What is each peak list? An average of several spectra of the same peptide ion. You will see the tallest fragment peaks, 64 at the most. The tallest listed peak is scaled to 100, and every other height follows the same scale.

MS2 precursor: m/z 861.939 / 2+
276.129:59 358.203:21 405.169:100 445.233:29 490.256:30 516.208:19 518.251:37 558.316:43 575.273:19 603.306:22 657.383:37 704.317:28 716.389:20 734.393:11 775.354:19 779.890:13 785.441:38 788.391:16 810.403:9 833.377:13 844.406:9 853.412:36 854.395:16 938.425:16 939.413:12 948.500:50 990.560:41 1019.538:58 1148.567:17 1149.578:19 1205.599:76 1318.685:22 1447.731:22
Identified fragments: 276.129 -> b(2); 358.203 -> y(3); 405.169 -> b(3); 445.233 -> y(4); 490.256 -> a(4); 518.251 -> b(4); 558.316 -> y(5); 575.273 -> b(5); 603.306 -> y(11)++; 657.383 -> y(6); 704.317 -> b(6); 775.354 -> b(7); 779.890 -> y(14)-NH3++; 785.441 -> y(7); 788.391 -> y(14)++; 853.412 -> parent-NH3++; 938.425 -> b(8); 939.413 -> b(8) M+1; 948.500 -> y(8); 1019.538 -> y(9); 1148.567 -> y(10); 1149.578 -> y(10) M+1; 1205.599 -> y(11); 1318.685 -> y(12); 1447.731 -> y(13)
Top candidate: FQELGEAYQVLSNPK
Confidence: high, 99%
Also possible: none
Modified residues: none; Theoretical neutral mass: 1721.8625 Da; Intensity explained: 86%; Order not shown by the fragments: N13-K15

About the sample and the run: Sample species: Zea mays. Fragmentation method: CID.